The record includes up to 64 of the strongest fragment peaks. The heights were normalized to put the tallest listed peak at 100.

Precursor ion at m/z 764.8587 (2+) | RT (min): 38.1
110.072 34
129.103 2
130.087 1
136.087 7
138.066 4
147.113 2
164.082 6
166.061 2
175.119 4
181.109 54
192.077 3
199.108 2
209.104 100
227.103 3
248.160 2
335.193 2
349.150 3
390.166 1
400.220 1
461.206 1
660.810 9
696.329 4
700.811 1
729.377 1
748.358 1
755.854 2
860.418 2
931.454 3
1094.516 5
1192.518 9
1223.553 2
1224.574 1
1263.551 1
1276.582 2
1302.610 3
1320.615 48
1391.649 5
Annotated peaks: 175.119 [y(1) +R] | 1223.553 [y(10)] | 1320.615 [y(11) +P] | 660.810 [y(11)(2+)] | 1391.649 [y(12) +A] | 696.329 [y(12)(2+)] | 209.104 [b(2) +HA] | 1094.516 [b(10)] | 1302.610 [y(11)-18] | 181.109 [a(2)] | 755.854 [parent-18(2+)] | 110.072 [Imm-H]
Sequence: HAPDNLRGPNMER plus a sodium ion in place of a proton (+21.982 Da), site not determined - 40% / other - 60%
Observed mass: 1527.703 Da

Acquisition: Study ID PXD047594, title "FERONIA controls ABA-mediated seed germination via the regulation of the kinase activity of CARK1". The sample was sourced from Arabidopsis thaliana. Sample conditions: material: immunoprecipitated protein; extract: immunoprecipitation, tryptic digest. The protease here was trypsin. For these measurements the instrument was Q Exactive HF and fragmentation was done by HCD.